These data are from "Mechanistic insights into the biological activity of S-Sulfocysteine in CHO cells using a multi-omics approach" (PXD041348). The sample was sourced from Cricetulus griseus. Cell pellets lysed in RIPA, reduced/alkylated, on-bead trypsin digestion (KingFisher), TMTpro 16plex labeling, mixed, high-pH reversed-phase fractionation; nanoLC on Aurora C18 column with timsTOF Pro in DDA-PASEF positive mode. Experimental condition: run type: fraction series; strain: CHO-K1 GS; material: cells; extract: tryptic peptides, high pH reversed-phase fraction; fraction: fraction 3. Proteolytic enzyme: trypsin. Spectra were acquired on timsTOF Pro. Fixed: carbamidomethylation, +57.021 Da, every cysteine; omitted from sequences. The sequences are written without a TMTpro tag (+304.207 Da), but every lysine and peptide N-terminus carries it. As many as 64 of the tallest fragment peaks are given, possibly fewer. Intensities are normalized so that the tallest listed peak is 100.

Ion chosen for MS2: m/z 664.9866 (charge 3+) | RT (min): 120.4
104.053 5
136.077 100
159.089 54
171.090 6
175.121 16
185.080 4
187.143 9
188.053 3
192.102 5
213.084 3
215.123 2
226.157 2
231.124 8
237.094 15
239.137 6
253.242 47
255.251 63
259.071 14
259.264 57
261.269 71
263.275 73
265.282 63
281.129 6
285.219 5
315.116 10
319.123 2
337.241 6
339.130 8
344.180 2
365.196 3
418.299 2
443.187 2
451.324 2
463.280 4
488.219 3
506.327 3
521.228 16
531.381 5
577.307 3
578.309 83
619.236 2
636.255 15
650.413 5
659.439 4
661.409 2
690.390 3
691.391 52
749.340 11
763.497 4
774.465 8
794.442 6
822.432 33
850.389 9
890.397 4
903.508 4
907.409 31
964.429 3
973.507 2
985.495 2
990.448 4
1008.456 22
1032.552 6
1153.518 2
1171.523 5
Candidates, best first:
1) GTDIMYTGTIDCWR | 99%
Elemental formula: C80[13C]7H134N20[15N]2O27S2
Calculated mass: 1991.9406 Da
Precursor mass error: -1.3 ppm
Matched intensity: 46%
Backbone bonds with an ion: 11 of 13
Precursor neutral mass: 1991.938 Da
Order not fixed by the main ion series: G1-T2, C12-W13
Fragment ions: {"y1 +R": 175.121, "y3 +CW": 521.228, "y4 +D": 636.255, "y5 +I": 749.340, "y6 +T": 850.389, "y7 +G": 907.409, "y8 +T": 1008.456, "y9 +Y": 1171.523, "b2 +GT": 463.280, "b3 +D": 578.309, "b4 +I": 691.391, "b5 +M": 822.432, "b6 +Y": 985.495, "y4-NH3": 619.236, "y8-H2O": 990.448, "y9-H2O": 1153.518, "a5": 794.442, "immonium M": 104.053, "immonium Y": 136.077, "immonium W": 159.089}